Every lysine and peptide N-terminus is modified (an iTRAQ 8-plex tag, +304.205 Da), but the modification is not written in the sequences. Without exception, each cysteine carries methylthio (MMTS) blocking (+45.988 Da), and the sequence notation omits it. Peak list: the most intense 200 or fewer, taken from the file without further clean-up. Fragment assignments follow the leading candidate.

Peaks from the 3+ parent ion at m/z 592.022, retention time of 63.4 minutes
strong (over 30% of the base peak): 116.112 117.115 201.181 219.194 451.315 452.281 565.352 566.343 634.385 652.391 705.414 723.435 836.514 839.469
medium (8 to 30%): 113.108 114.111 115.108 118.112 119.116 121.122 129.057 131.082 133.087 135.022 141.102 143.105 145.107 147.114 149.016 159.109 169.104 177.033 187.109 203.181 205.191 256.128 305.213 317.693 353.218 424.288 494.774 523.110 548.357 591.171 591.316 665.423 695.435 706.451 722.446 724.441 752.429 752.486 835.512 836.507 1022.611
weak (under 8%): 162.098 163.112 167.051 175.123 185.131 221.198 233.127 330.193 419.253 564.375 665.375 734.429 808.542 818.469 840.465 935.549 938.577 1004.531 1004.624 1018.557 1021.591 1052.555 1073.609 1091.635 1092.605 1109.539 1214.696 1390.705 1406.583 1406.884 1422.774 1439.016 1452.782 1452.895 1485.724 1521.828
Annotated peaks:
451.315: y1
566.343: y2
665.423: y3
752.429: y4
839.469: y5
452.281: b1
565.352: b2
652.391: b3
723.435: b4
836.514: b5
1022.611: b7
734.429: y4-H2O
634.385: b3-H2O
705.414: b4-H2O
1004.624: b7-H2O
1091.635: b8-H2O
424.288: a1
695.435: a4
305.213: intact tag
113.108: reporter ion
114.111: reporter ion
115.108: reporter ion
116.112: reporter ion
117.115: reporter ion
118.112: reporter ion
119.116: reporter ion
121.122: reporter ion
724.441: b4 isotope
840.465: y5 isotope
Call: FLSAIVSSVDK, probability 0.99
Modified residues: only the fixed ones
Formula: C67[13C]14H136N18[15N]2O23
Protein match: Ras GTPase-activating-like protein IQGAP1 (IQGAP1, P46940)
Protein positions: 1145-1155

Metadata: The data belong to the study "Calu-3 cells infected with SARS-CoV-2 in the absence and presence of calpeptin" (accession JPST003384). Organism: Homo sapiens. Digested with trypsin. The experiment used TripleTOF 5600 as its mass spectrometer.